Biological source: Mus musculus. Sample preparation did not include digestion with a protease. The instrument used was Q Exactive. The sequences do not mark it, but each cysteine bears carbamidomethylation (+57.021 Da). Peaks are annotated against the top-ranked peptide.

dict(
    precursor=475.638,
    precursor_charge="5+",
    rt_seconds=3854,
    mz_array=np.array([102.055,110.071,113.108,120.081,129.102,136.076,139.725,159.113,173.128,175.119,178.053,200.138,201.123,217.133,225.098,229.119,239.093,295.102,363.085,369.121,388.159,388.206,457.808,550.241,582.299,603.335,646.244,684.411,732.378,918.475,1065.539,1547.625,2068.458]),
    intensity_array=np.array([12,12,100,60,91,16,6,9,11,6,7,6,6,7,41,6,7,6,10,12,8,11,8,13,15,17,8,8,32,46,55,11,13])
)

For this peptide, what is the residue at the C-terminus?
Arginine, written R.

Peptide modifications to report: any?
Nope.

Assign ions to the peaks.
  102.055 Imm-E
  110.071 Imm-H
  120.081 Imm-F
  136.076 Imm-Y
  175.119 y1
  201.123 internal VE-CO
  225.098 b2
  229.119 internal VE
  388.159 b3
  388.206 y9³⁺
  550.241 b10²⁺
  603.335 y4
  646.244 b5
  732.378 y5
  918.475 y7
  1065.539 y8

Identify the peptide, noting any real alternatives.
{"SHYEEGPGKNLPFSVENKWR": "99%"}